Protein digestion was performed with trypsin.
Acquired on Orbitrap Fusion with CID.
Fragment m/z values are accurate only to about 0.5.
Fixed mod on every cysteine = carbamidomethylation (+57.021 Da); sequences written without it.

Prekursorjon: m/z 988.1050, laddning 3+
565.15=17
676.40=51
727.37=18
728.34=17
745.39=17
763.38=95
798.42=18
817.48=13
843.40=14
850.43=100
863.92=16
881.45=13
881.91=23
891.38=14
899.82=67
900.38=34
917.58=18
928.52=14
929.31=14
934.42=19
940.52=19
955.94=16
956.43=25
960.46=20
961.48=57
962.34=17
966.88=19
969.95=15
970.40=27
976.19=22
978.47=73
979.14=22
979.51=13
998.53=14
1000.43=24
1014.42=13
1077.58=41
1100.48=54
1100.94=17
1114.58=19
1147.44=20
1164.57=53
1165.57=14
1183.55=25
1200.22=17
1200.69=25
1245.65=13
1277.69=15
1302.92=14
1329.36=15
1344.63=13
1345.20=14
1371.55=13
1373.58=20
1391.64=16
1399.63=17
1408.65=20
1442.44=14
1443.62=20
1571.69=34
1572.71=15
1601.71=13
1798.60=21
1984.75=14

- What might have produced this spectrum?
  1. MYNNFQDTWELENLSVQSSSQDAGAK - very strong

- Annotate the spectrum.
  676.40	y7
745.39	y8-H2O
763.38	y8
798.42	b6
817.48	y16++
843.40	b13++
850.43	y9
881.91	y17++
899.82	b14++
934.42	b15-H2O++
960.46	y10-H2O
961.48	y10-NH3
962.34	y10-NH3 isotope
978.47	y10
1014.42	b8
1077.58	y11
1100.48	b18++
1164.57	y12
1165.57	y12 isotope
1183.55	b9-NH3
1277.69	y13
1344.63	b23++
1373.58	b24++
1391.64	y14
1399.63	b25-H2O++
1408.65	b25++
1571.69	b12
1572.71	b12 isotope

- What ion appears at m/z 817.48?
  The peak at m/z 817.48 is the ion y16++, which here means the last 16 residues (LENLSVQSSSQDAGAK), charge 2+.